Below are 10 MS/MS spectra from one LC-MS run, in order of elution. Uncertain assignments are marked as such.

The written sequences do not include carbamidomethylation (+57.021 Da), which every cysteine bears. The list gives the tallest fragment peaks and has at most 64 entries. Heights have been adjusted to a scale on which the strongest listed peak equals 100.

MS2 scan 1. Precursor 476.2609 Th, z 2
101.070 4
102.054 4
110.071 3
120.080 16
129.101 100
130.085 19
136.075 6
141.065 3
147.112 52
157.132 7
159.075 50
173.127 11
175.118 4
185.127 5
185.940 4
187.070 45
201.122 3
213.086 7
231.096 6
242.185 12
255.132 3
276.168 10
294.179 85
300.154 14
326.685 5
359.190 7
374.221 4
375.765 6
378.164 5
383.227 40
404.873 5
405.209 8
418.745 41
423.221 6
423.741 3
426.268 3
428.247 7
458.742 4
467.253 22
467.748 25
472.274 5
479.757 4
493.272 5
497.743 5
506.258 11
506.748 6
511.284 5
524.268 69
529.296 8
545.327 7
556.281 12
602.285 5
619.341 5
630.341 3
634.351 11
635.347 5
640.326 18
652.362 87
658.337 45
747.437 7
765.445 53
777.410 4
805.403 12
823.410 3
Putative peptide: DALKTEFK
How sure: high, 99%
Share of listed intensity explained: 89%
Precursor neutral mass: 950.507 Da
Fragment assignments:
y1 +K 147.112
y2 +F 294.179
y3 +E 423.221
y4 +T 524.268
y5 +K 652.362
y5^2 326.685
y6 +L 765.445
y6^2 383.227
y7^2 +A 418.745
b2 +DA 187.070
b3 +L 300.154
b4 +K 428.247
b5 +T 529.296
b6 +E 658.337
b7 +F 805.403
y1-18 129.101
y1-17 130.085
y2-18 276.168
y3-18 405.209
y4-18 506.258
y5-18 634.351
y6-18 747.437
y6-18^2 374.221
b5-18 511.284
b6-18 640.326
a2 159.075
a6 630.341
a7 777.410
parent-18^2 467.253
parent-17^2 467.748
AL-28 internal 157.132
AL internal 185.127
TE-18 internal 213.086
TE internal 231.096
LK internal 242.185
KTE internal 359.190
TEF internal 378.164
LKTE internal 472.274
E immonium 102.054
F immonium 120.080

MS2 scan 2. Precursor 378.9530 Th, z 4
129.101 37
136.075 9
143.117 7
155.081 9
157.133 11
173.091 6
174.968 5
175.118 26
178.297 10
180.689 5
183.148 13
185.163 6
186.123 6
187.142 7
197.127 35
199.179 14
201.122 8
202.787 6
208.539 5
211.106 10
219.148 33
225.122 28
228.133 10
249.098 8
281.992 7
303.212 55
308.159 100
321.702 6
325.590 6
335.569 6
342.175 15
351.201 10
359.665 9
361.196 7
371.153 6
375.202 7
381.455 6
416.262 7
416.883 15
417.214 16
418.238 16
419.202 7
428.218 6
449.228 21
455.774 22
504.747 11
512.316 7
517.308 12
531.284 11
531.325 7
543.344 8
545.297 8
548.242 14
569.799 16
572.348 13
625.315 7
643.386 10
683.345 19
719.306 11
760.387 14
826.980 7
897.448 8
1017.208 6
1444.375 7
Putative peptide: FVQLQHNDIDKR
How sure: high, 99%
Share of listed intensity explained: 26%
Protein: Cytoplasmic polyadenylation element-binding protein 3 (CPEB3, Q8NE35)
Protein positions: 612-623
Precursor neutral mass: 1511.783 Da
Fragment assignments:
y1 +R 175.118
y2 +K 303.212
y3 +D 418.238
y4 +I 531.325
y6 +ND 760.387
y7 +H 897.448
y7^2 449.228
y9^2 +LQ 569.799
b3 +FVQ 375.202
y8-17^2 504.747
y10-17^2 625.315
a2 219.148

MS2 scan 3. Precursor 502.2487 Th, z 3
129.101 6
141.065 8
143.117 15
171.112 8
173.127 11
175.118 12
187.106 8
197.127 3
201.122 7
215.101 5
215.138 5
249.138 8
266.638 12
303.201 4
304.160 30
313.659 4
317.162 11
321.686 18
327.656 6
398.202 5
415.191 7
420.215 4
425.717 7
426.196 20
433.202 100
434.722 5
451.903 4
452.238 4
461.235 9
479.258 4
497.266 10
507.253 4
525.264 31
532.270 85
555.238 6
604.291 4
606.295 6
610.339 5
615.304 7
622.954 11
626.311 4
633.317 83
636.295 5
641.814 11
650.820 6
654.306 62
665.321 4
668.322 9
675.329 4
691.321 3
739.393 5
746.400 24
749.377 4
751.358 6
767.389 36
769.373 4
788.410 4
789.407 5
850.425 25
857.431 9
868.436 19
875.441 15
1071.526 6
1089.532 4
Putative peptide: LEAAETLEECALR
How sure: fairly high, 90%
Share of listed intensity explained: 4%
Protein: Kinesin light chain 4 (KLC4, Q9NSK0)
Protein positions: 480-492
Precursor neutral mass: 1503.724 Da
Fragment assignments:
y1 +R 175.118
b6 615.304
b8 +LE 857.431
a2 215.138

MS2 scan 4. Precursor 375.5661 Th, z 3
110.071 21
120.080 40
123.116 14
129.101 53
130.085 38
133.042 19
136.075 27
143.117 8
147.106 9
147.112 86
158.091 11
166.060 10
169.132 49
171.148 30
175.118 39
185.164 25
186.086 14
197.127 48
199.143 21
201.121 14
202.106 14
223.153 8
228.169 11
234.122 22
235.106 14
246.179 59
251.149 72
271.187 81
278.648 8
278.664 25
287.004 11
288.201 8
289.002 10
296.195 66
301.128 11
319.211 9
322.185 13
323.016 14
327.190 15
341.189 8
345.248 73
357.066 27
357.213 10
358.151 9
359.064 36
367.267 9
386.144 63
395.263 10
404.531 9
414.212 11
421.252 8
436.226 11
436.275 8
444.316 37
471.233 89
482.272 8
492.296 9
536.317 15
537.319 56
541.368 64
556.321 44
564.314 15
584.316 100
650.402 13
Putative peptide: LHYGLPVVVK
How sure: high, 99%
Share of listed intensity explained: 63%
Protein: Catenin beta-1 (CTNNB1, P35222)
Protein positions: 487-496
Precursor neutral mass: 1123.676 Da
Fragment assignments:
y1 +K 147.112
y2 +V 246.179
y3 +V 345.248
y4 +V 444.316
y5 +P 541.368
y5^2 271.187
b2 +LH 251.149
b3 +Y 414.212
b4 +G 471.233
b5 +L 584.316
b6^2 +P 341.189
y1-18 129.101
y1-17 130.085
y2-18 228.169
a2 223.153
a5 556.321
PV-28 internal 169.132
VV-28 internal 171.148
PV internal 197.127
VV internal 199.143
PVV internal 296.195
HY internal 301.128
HYG internal 358.151
PVVV internal 395.263
H immonium 110.071
Y immonium 136.075

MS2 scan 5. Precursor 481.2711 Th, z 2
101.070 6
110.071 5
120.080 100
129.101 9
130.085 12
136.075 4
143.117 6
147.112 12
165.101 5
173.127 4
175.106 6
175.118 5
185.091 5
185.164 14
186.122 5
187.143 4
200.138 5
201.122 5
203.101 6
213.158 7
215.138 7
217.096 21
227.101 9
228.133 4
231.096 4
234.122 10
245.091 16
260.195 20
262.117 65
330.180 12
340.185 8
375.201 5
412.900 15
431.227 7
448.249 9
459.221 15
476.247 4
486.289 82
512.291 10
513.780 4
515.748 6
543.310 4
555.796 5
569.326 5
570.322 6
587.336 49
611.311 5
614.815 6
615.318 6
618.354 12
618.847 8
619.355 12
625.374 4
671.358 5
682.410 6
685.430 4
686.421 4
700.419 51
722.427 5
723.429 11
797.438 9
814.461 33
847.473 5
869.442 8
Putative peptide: FNITPEIK
How sure: high, 99%
Share of listed intensity explained: 67%
Protein: Carnitine O-acetyltransferase (CRAT, P43155)
Protein positions: 383-390
Precursor neutral mass: 960.528 Da
Fragment assignments:
y1 +K 147.112
y2 +I 260.195
y4 +PE 486.289
y5 +T 587.336
y6 +I 700.419
y7 +N 814.461
b2 +FN 262.117
b3 +I 375.201
b4 +T 476.247
y1-18 129.101
y1-17 130.085
y5-18 569.326
y6-18 682.410
y7-17 797.438
b2-17 245.091
b4-17 459.221
a2 234.122
a4 448.249
IT-28 internal 187.143
NI-28 internal 200.138
IT internal 215.138
PE internal 227.101
NI internal 228.133
PEI internal 340.185
F immonium 120.080

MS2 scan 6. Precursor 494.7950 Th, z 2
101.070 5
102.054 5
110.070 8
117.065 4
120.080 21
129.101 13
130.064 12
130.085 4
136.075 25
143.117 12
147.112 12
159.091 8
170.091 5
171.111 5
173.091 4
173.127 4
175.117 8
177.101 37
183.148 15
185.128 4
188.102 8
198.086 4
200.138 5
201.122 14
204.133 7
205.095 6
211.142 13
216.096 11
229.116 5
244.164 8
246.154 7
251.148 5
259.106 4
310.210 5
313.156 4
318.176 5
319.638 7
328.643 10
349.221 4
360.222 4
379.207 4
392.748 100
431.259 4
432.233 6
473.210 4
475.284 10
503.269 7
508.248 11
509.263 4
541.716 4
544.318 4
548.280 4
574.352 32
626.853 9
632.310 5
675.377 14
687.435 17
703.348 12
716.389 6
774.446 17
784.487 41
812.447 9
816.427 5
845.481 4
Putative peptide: GFPLVTVQK
How sure: high, 99%
Share of listed intensity explained: 52%
Protein: Leucyl-cystinyl aminopeptidase (LNPEP, Q9UIQ6)
Protein positions: 615-623
Precursor neutral mass: 987.575 Da
Fragment assignments:
y1 +K 147.112
y4 +TVQ 475.284
y5 +V 574.352
y6 +L 687.435
y7 +P 784.487
y7^2 392.748
b2 +GF 205.095
y1-18 129.101
y1-17 130.085
a2 177.101
VT-28 internal 173.127
PL-28 internal 183.148
VT internal 201.122
PL internal 211.142
PLV internal 310.210
Q immonium 101.070
F immonium 120.080

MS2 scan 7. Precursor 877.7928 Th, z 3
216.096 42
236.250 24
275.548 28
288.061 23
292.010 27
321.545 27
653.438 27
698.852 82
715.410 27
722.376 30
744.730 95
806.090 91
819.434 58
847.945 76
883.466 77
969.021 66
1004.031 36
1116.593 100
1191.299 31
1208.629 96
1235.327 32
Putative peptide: SQPSPQAGLAGPGPAGYSTARPTIPPR
How sure: low, 60%
Other contenders: other (low, 40%)
Precursor neutral mass: 2630.357 Da
Fragment assignments:
y16^2 819.434
y17^2 +G 847.945
y18^2 +A 883.466
y21^2 +AGL 1004.031
y23^2 +PQ 1116.593
y25^2 +PS 1208.629
y25^3 806.090
b2 +SQ 216.096

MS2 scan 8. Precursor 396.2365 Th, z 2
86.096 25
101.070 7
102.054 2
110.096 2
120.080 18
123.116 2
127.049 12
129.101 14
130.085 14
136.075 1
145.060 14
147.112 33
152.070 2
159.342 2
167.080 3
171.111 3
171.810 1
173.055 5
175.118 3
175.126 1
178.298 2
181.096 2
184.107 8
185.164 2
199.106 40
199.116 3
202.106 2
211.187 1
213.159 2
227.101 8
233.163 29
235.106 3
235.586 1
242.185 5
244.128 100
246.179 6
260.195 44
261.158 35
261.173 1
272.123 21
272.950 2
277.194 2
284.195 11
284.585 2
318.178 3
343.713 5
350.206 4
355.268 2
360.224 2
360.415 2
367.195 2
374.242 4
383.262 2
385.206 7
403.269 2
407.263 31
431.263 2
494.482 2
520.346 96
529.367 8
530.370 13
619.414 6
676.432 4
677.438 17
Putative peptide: DGVLFLK
How sure: low, 50%
Other contenders: DGVIFLK (low, 50%)
Precursor neutral mass: 790.458 Da
Fragment assignments for the first candidate:
y1 +K 147.112
y2 +L 260.195
y3 +F 407.263
y4 +L 520.346
y5 +V 619.414
y6 +G 676.432
b2 +DG 173.055
b3 +V 272.123
b4 +L 385.206
y1-18 129.101
y1-17 130.085
y2-18 242.185
b4-18 367.195
a2 145.060
a3 244.128
VL-28 internal 185.164
VL internal 213.159
LF-28 internal 233.163
LF internal 261.158
VLF internal 360.224
LFL internal 374.242
L/I immonium 86.096
F immonium 120.080

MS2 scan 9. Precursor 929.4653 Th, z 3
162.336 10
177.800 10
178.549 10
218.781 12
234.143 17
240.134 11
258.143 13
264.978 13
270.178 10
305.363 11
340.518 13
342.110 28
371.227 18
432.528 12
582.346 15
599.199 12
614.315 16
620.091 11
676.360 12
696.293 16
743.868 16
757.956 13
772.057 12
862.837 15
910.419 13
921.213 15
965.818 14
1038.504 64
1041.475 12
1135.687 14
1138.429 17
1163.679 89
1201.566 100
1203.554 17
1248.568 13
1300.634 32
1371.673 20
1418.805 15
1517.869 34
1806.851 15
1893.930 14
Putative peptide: EKIPLQM[Oxidation]EELSTAVYSNDDLFISK
How sure: fairly high, 90%
Share of listed intensity explained: 37%
Protein: Reticulon-4 (RTN4, Q9NQC3)
Protein positions: 826-849
Precursor neutral mass: 2785.374 Da
Fragment assignments:
y2 +SK 234.143
y9 1038.504
y10 +Y 1201.566
y11 +V 1300.634
y12 +A 1371.673
b2 +EK 258.143
b3 +I 371.227
b10^2 614.315
b13^2 +STA 743.868
b2-18 240.134

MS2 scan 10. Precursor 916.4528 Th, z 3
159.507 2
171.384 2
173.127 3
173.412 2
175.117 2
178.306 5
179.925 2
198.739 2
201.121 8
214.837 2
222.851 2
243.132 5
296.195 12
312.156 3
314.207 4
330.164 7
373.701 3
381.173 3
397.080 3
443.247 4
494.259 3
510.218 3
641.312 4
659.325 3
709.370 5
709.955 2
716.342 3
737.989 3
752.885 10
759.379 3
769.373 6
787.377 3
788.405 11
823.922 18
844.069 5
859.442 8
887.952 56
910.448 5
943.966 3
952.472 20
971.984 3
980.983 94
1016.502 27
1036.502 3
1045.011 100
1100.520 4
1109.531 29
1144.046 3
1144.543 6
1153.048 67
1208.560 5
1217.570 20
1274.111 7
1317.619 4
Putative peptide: LSLESEGAGEGAAASPELSALEEAFRR
How sure: high, 99%
Share of listed intensity explained: 93%
Protein: Tubulin polymerization-promoting protein (TPPP, O94811)
Protein positions: 31-57
Precursor neutral mass: 2746.337 Da
Fragment assignments:
y1 +R 175.117
y12^2 709.370
y13^2 +S 752.885
y14^2 +A 788.405
y15^2 +A 823.922
y16^2 +A 859.442
y17^2 +G 887.952
y18^2 +E 952.472
y19^2 +G 980.983
y20^2 +A 1016.502
y21^2 +G 1045.011
y22^2 +E 1109.531
y23^2 +S 1153.048
y24^2 +E 1217.570
y25^2 +L 1274.111
y26^2 +S 1317.619
b2 +LS 201.121
b3 +L 314.207
b4 +E 443.247
b6 +SE 659.325
b7 +G 716.342
b8 +A 787.377
y18-17^2 943.966
y19-18^2 971.984
y21-17^2 1036.502
y22-18^2 1100.520
y23-18^2 1144.046
y23-17^2 1144.543
y24-18^2 1208.560
b3-18 296.195
b6-18 641.312
b8-18 769.373
a2 173.127
a8 759.379
parent-18^3 910.448
LE internal 243.132
SLE-18 internal 312.156
SLE internal 330.164

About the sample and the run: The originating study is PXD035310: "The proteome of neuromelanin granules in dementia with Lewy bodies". The sample originates from Homo sapiens. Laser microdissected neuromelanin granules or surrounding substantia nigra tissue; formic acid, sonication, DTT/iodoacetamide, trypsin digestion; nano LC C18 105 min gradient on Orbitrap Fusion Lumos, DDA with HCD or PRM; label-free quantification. Peptides were produced with trypsin as the protease. Note that the data were acquired on Orbitrap Fusion Lumos with HCD fragmentation.